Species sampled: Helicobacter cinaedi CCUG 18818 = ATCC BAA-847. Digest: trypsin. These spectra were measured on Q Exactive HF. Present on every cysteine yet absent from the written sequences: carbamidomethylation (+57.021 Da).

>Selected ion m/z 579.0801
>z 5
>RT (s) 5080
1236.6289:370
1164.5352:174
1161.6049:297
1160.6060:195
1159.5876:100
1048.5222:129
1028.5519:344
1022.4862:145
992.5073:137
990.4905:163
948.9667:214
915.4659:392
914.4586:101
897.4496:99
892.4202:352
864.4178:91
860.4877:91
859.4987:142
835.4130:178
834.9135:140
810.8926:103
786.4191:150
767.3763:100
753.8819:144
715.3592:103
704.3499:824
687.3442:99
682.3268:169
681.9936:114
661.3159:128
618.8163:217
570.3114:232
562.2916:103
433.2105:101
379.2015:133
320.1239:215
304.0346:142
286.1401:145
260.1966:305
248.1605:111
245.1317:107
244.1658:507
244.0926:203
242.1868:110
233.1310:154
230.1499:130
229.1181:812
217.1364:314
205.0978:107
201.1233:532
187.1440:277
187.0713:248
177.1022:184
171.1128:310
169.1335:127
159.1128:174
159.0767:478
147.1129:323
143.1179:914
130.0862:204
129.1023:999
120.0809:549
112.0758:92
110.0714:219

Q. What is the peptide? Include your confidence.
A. AVDAGFTSVM[+15.9949]IDASHHPFKENLEMTK
Assignment confidence: 99%

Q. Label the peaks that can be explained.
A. 147.11 = y_1, 248.16 = y_2, 379.20 = y_3, 864.42 = y_7, 992.51 = y_8, 1236.63 = y_10, 618.82 = y_10++, 687.34 = y_11++, 834.91 = y_14++, 892.42 = y_15++, 948.97 = y_16++, 1022.49 = y_17++, 681.99 = y_17+++, 171.11 = b_2, 286.14 = b_3, 129.10 = y_1-H2O, 130.09 = y_1-NH3, 230.15 = y_2-H2O, 990.49 = y_17-CH4SO++, 143.12 = a_2, 244.09 = internal DAG, 110.07 = Imm-H, 120.08 = Imm-F, 682.33 = y_17+++ 13C, 835.41 = y_14++ 13C

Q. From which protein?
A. Fructose-1,6-bisphosphate aldolase, class II (fba, A0ABN0BAG8), residues 93 to 118.